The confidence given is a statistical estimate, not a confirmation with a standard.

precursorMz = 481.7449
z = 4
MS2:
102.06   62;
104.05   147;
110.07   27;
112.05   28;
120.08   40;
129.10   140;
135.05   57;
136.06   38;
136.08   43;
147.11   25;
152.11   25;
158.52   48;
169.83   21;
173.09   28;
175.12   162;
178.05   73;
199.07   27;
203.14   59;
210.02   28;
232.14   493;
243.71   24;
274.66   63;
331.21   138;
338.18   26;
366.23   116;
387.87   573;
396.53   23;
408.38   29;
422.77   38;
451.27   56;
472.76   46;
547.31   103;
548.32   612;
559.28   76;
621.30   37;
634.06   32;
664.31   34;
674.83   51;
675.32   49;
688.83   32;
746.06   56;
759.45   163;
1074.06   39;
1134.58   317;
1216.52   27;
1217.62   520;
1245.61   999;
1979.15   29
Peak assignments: {"175.12": "y1 +R", "338.18": "y2 +Y", "451.27": "y3 +L", "548.32": "y4 +P", "274.66": "y4++", "559.28": "b12++", "1245.61": "b13 +Q", "688.83": "b14++ +M", "1217.62": "a13", "102.06": "imm(E)", "104.05": "imm(M)", "120.08": "imm(F)", "136.08": "imm(Y)"}
Possible identities:
1. SGGGVRRGFEGGQMPLYR: good
Molecular formula: C82H130N28O24S
Error: -1.5 ppm
Matched intensity: 48%
Backbone bonds with an ion: 6 of 17
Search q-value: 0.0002
Protein: Large ribosomal subunit protein uL15 (rplO, P66072)
Residues: 42-59
Taxon: Escherichia coli
Observed mass: 1922.950 Da
Residues whose order the peaks leave open: S1-G12

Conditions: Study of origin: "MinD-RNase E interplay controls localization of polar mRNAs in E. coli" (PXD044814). The analysed material came from Escherichia coli. Sample details: strain: chi1488 (minicell-producing); material: minicells (cell poles); extract: anti-GFP pull-down of MS2-GFP-bound RNA, on-bead tryptic digest. The proteins were cleaved with trypsin. Note that the instrument was Q Exactive Plus. Peaks come from MaxQuant's processed lists, in which most multiply charged fragments are given as 1+.